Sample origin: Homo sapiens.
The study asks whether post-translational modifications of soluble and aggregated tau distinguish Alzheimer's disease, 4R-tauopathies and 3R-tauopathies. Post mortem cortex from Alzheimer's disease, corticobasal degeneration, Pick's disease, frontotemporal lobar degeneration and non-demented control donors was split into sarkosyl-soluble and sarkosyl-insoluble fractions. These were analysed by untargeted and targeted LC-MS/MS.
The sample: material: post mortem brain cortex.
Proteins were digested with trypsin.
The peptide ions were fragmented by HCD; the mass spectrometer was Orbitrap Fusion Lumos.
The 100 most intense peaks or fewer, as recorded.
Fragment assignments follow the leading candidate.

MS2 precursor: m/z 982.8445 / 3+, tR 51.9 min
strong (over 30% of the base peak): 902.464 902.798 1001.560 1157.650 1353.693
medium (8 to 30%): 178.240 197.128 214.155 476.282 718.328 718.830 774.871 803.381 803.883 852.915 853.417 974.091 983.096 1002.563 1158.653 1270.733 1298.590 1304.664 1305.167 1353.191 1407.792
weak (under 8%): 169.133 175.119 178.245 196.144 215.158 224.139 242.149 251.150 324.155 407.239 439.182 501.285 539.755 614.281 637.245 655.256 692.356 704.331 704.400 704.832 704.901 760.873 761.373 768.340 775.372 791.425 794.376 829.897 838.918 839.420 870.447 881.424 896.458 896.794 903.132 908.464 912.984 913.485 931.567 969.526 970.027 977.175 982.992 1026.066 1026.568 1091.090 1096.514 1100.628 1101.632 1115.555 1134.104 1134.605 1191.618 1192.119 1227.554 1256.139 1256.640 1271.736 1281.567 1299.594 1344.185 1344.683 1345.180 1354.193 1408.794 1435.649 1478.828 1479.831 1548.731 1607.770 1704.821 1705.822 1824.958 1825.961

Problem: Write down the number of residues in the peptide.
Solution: Length: 27 residues.

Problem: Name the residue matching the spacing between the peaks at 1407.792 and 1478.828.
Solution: Gap 71.036: alanine (A), residue mass 71.037.

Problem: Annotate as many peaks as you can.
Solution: y_25+++ iso1 (902.798) | y_9 (1001.560) | y_25++ iso1 (1353.693) | y_25+++ (902.464) | y_11 (1157.650) | y_25++ (1353.191) | a_2 (214.155) | y_9 iso1 (1002.563) | y_12 (1270.733) | y_24++ iso1 (1305.167) | y_11 iso1 (1158.653) | y_4 (476.282) | y_24++ (1304.664) | y_13 (1407.792) | y_12 iso1 (1271.736) | b_2 (242.149) | internal PPED (439.182) | y_25+++ iso2 (903.132) | y_10 (1100.628) | parent-NH3+++ (977.175) | y_25-NH3++ (1344.683) | y_13++ (704.400) | y_21++ iso1 (1134.605) | b_2-H2O (224.139) | y_21++ (1134.104) | internal PPEDSE (655.256) | y_13 iso1 (1408.794) | y_14 (1478.828) | y_23++ iso1 (1256.640) | y_25++ iso2 (1354.193) | y_13++ iso1 (704.901) | y_22++ (1191.618) | y_18++ iso1 (970.027) | y_7 (791.425) | y_1 (175.119) | y_25-NH3++ iso1 (1345.180) | y_22++ iso1 (1192.119) | y_23++ (1256.139) | y_17 (1824.958) | y_19++ iso1 (1026.568) | y_10 iso1 (1101.632) | internal HLGV (407.239) | y_6 (692.356) | y_19++ (1026.066) | y_25-H2O++ (1344.185) | y_9++ (501.285) | y_14 iso1 (1479.831) | y_18++ (969.526) | internal PPE (324.155) | b_15-H2O++ (829.897) | y_17++ iso1 (913.485) | y_17 iso1 (1825.961) | y_17++ (912.984) | a_2 iso1 (215.158)

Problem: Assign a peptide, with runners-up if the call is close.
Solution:
1. QIPPEDSEIITNMAHLGVPIVTDSTLR [almost certain]